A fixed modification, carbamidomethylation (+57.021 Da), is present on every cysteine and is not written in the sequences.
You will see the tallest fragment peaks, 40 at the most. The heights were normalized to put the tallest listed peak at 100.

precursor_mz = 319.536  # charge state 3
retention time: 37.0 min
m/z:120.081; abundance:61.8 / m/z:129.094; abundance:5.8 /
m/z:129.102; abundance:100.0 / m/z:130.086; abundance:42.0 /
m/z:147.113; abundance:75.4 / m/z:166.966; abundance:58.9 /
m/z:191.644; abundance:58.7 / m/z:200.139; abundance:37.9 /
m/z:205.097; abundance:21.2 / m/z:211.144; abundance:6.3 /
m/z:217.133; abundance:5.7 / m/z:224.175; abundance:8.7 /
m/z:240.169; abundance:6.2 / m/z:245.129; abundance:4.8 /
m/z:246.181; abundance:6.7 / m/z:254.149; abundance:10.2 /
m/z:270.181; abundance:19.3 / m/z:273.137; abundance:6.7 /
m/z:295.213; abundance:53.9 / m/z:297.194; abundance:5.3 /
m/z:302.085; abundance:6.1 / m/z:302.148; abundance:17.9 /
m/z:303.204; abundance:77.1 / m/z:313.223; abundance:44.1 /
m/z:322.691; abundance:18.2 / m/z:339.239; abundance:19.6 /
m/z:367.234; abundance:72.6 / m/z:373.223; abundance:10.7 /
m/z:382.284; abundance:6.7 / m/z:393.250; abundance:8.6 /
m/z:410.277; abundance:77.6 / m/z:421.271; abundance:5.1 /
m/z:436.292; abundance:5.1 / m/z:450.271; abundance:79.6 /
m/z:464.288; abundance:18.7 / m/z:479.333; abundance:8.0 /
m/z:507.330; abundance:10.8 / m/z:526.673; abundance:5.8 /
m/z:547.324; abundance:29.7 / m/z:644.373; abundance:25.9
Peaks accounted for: [(147.113, "y1"), (246.181, "y2"), (303.204, "y3"), (450.271, "y4"), (547.324, "y5"), (644.373, "y6"), (322.691, "y6++"), (200.139, "b2"), (313.223, "b3"), (410.277, "b4"), (507.330, "b5"), (129.102, "y1-H2O"), (130.086, "y1-NH3"), (295.213, "b3-H2O"), (393.250, "b4-NH3"), (382.284, "a4"), (479.333, "a5"), (205.097, "int FG"), (211.144, "int LP"), (217.133, "int PF-CO"), (245.129, "int PF"), (302.148, "int PFG"), (339.239, "int KLP"), (436.292, "int KLPP"), (120.081, "imm. F")]
Candidates, best first:
#1 AKLPPFGVK: 99%
Elemental formula: C47H77N11O10
Explained intensity: 74%
Bond coverage: 7 of 8
Protein: Zinc finger and BTB domain-containing protein 42 (ZBTB42, B2RXF5)
Residues: 157-165
Organism: Homo sapiens
Order not shown by the fragments: A1-K2

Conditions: Sample species: Homo sapiens. Cleavage enzyme: trypsin. Ion dissociation was performed by HCD.